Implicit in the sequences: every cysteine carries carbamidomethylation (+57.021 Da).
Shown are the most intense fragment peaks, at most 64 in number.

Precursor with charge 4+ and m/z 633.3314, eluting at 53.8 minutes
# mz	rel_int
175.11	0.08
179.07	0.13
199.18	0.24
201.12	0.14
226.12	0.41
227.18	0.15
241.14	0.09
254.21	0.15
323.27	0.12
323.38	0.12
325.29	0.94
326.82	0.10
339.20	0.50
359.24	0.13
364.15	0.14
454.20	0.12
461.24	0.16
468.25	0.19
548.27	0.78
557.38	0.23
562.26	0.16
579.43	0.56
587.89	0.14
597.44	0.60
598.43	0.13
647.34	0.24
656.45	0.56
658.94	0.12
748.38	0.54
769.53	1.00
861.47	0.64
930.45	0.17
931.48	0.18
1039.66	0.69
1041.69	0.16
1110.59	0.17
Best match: GVPQIEVTFDIDANGILTVSAQDK
Match confidence: 60%
Not ruled out: -
Neutral mass: 2529.296 Da
Peak annotations: y(4) at 461.24 | y(5) at 548.27 | y(6) at 647.34 | y(7) at 748.38 | y(8) at 861.47 | internal-PQI at 339.20 | internal-TFD at 364.15 | internal-PQIE at 468.25

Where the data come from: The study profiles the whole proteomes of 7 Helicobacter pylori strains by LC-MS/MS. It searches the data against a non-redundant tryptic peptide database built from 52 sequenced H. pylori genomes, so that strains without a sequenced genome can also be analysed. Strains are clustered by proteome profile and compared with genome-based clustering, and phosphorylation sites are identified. Peptides were generated by digestion with trypsin.